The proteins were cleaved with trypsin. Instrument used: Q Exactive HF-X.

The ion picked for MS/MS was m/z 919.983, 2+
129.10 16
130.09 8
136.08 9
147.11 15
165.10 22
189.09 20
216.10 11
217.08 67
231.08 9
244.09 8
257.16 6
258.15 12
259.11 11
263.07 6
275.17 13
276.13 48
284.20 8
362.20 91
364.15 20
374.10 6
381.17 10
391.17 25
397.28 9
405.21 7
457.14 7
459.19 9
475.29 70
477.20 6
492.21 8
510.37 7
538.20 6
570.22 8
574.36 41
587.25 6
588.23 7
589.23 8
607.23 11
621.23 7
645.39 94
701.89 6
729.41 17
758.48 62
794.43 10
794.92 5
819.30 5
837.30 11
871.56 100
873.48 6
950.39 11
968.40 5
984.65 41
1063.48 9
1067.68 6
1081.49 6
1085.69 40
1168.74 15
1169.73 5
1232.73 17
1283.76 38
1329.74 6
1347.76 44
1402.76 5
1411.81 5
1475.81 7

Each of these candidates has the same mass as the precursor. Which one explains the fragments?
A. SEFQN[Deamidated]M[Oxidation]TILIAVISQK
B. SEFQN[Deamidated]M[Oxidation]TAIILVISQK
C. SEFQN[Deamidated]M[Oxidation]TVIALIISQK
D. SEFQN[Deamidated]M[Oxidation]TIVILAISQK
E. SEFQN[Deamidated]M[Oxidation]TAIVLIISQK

Option: A; peptide: SEFQN[Deamidated]M[Oxidation]TILIAVISQK. Matched b and y fragment ions: 19 for A, 14 for B, 13 for C, 15 for D and 13 for E.

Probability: 0.99
Fragment assignments:
129.10  y(1)-H2O
130.09  y(1)-NH3
147.11  y(1)
189.09  a(2)
216.10  internal SQ
217.08  b(2)
244.09  internal QN[Deamidated]
257.16  y(2)-H2O
258.15  y(2)-NH3
263.07  internal N[Deamidated]M[Oxidation]
275.17  y(2)
276.13  internal FQ
284.20  internal IAV
362.20  y(3)
364.15  b(3)
397.28  internal LIAV
475.29  y(4)
477.20  internal N[Deamidated]M[Oxidation]TI
492.21  b(4)
538.20  internal FQN[Deamidated]M[Oxidation]
574.36  y(5)
589.23  b(5)-H2O
607.23  b(5)
645.39  y(6)
729.41  y(13)-H2O^2
758.48  y(7)
837.30  b(7)-H2O
871.56  y(8)
950.39  b(8)-H2O
968.40  b(8)
984.65  y(9)
1063.48  b(9)-H2O
1067.68  y(10)-H2O
1081.49  b(9)
1085.69  y(10)
1232.73  y(11)
1283.76  y(12)-CH4SO
1329.74  y(12)-H2O
1347.76  y(12)
1475.81  y(13)